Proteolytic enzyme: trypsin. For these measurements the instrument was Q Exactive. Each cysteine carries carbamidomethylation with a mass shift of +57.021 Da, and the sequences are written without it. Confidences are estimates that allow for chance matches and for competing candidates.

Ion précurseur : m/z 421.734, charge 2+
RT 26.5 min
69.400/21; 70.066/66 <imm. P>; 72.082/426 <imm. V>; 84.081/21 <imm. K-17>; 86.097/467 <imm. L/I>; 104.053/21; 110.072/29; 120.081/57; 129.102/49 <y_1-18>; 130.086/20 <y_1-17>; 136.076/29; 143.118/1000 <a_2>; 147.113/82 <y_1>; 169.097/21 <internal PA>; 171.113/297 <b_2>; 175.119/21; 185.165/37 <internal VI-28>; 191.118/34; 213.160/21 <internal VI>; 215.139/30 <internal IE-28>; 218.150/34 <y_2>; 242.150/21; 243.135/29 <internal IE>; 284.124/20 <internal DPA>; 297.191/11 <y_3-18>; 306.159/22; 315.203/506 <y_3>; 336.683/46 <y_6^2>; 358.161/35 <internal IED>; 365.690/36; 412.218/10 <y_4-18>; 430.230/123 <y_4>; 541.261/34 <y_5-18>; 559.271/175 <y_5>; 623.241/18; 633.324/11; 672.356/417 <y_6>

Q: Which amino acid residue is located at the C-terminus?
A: Lysine, written K.

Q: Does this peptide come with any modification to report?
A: No, none to report.

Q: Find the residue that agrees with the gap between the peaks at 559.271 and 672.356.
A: For a gap of 113.085, the match is leucine or isoleucine (L/I), with residue mass 113.084.

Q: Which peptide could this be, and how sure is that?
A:
  AVIEDPAK | 99%

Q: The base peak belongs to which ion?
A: m/z 143.118 = a_2; the first 2 residues (AV), charge 1+, minus CO.

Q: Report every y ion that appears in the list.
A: y1, y2, y3, y4, y5 and y6.

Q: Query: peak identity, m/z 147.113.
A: m/z 147.113: y_1, the last residue (K), charge 1+.